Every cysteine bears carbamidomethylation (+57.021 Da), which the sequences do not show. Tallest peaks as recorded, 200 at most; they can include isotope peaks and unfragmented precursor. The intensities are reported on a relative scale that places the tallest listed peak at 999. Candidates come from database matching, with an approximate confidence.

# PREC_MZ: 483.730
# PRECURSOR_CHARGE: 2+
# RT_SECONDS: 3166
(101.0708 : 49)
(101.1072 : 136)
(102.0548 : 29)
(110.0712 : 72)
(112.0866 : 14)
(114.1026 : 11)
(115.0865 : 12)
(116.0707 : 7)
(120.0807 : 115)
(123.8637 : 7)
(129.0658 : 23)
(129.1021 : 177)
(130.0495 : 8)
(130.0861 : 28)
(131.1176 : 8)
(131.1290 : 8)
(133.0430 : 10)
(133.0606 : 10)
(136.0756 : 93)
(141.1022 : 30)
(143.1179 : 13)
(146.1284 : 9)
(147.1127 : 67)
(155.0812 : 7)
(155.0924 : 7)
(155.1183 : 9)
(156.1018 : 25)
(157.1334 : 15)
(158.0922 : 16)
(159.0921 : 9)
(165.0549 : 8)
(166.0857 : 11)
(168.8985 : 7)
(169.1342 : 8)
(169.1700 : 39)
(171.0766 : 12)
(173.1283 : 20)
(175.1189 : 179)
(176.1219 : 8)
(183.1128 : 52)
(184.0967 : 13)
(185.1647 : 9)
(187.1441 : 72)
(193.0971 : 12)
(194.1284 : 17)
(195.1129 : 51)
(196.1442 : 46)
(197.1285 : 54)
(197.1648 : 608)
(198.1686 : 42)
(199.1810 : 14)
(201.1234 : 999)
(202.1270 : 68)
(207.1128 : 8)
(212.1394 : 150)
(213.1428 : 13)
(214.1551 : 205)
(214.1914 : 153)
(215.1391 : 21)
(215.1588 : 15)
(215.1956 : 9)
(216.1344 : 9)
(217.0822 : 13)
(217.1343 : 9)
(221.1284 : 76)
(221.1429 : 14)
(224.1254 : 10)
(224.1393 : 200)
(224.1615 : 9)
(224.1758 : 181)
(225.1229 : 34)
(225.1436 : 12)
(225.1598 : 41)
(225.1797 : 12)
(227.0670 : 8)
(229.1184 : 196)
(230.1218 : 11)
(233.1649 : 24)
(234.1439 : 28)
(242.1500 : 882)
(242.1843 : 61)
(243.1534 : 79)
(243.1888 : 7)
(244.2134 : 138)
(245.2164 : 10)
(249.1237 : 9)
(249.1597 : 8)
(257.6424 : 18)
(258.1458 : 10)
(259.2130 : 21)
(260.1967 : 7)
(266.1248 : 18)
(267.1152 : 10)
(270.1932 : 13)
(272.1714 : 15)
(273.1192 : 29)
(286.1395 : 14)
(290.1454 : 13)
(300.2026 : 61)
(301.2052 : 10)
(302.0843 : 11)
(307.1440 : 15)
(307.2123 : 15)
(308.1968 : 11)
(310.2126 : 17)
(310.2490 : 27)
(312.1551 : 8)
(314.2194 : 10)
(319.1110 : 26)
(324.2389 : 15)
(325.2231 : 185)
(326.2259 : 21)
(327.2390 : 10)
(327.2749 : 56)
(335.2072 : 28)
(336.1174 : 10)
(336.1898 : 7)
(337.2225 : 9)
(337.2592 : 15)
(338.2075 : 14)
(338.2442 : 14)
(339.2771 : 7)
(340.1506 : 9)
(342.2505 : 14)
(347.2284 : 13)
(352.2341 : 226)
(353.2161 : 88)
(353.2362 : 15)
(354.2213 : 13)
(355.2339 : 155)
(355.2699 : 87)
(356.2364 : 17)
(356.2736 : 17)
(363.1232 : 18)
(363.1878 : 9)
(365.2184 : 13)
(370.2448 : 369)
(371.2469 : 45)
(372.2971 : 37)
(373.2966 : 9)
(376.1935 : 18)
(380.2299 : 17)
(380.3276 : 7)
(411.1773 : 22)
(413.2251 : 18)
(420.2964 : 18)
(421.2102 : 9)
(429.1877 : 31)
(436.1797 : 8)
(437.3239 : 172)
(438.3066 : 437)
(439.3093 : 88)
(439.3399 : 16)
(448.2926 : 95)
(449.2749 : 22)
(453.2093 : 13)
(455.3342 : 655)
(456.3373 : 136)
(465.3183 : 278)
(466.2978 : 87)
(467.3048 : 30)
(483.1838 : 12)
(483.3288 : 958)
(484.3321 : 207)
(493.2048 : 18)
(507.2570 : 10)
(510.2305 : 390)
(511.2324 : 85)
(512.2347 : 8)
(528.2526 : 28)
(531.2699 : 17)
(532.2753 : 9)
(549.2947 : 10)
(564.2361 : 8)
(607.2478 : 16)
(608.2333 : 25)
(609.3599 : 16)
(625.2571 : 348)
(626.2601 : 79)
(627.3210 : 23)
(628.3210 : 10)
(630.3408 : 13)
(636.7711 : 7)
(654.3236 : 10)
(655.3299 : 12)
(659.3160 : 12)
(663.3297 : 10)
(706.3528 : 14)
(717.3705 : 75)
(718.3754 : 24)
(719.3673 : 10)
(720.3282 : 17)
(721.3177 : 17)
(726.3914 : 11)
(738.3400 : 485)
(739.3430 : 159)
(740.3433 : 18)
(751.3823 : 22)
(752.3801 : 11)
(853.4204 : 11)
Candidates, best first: {"DILDGYDR": "firm"}
Molecular formula: C41H63N11O16 | Share of listed intensity explained: 25% | Bonds covered: 6 of 7 | Source protein: V-type proton ATPase subunit F (EHI_007940, C4LYD1) | Organism: Entamoeba histolytica | Neutral mass: 965.445 Da
Matched peaks: 112.0866 imm(R-NH3), 136.0756 imm(Y), 158.0922 y1-NH3, 175.1189 y1, 176.1219 y1 isotope, 201.1234 a2, 202.1270 a2 isotope, 229.1184 b2, 230.1218 b2 isotope, 273.1192 y2-NH3, 286.1395 LDG internal, 290.1454 y2, 336.1174 DGY internal, 436.1797 y3-NH3, 453.2093 y3, 493.2048 y4-NH3, 510.2305 y4, 511.2324 y4 isotope, 512.2347 y4 2nd isotope, 607.2478 y5-H2O, 608.2333 y5-NH3, 625.2571 y5, 626.2601 y5 isotope, 720.3282 y6-H2O, 721.3177 y6-NH3, 738.3400 y6, 739.3430 y6 isotope, 740.3433 y6 2nd isotope

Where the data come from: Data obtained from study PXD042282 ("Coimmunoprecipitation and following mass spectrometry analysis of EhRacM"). Biological source: Entamoeba histolytica HM-1:IMSS. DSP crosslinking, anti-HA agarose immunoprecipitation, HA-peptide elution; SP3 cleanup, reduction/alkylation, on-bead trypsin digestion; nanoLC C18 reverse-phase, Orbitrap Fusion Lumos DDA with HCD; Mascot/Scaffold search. Conditions of this sample: strain: HM-1:IMSS; material: trophozoites; genotype: empty vector (pEhEx-HA mock); treatment: DSP crosslinking; medium: BIS medium; extract: anti-HA co-immunoprecipitation eluate. Protease for the digest: trypsin. These spectra were measured on Orbitrap Fusion Lumos.